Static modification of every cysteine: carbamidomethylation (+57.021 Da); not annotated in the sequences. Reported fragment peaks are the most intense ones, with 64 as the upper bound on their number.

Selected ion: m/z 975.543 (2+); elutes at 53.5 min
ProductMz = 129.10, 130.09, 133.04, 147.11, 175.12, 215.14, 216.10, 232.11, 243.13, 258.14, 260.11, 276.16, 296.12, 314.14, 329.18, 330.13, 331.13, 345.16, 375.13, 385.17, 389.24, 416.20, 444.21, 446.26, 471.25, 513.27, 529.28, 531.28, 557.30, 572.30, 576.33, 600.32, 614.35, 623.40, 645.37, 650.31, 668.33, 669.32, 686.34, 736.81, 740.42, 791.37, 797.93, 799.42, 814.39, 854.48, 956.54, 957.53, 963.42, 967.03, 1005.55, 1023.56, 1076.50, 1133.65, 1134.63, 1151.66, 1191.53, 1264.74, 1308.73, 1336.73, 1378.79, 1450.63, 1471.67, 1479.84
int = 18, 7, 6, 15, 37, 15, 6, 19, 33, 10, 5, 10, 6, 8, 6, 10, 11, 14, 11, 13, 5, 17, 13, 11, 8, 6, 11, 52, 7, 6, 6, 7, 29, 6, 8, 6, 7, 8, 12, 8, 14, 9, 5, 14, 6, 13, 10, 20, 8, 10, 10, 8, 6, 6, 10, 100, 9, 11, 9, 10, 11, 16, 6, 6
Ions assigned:
mz,ion
147.11,y1+ +K
276.16,y2+ +E
389.24,y3+ +L
446.26,y4+ +G
614.35,y6+ +PA
1151.66,y11+
576.33,y11++
1264.74,y12+ +L
1378.79,y13+ +N
1479.84,y14+ +T
740.42,y14++
797.93,y15++ +D
854.48,y16++ +L
243.13,b2+ +LE
471.25,b4+ +LD
686.34,b6+ +TN
799.42,b7+ +L
1336.73,b12+
129.10,y1-H2O+
130.09,y1-NH3+
258.14,y2-H2O+
1133.65,y11-H2O+
1134.63,y11-NH3+
668.33,b6-H2O+
669.32,b6-NH3+
215.14,a2+
1308.73,a12+
967.03,p-NH3++
216.10,internal TN
329.18,internal TNL
331.13,internal DTN
444.21,internal LDTN
Hits:
1) LELDTNLPANRVPAGLEK [90%]
PTMs: none | Calculated monoisotopic mass: 1949.0582 Da | Share of listed intensity explained: 55% | Backbone bonds with an ion: 11 of 17 | Measured neutral mass: 1949.071 Da

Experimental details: The sample analysed here came from Homo sapiens. Recorded for this sample: material: liver tissue; method: LC-MS/MS, Q Exactive HF. Fragmentation mode: HCD.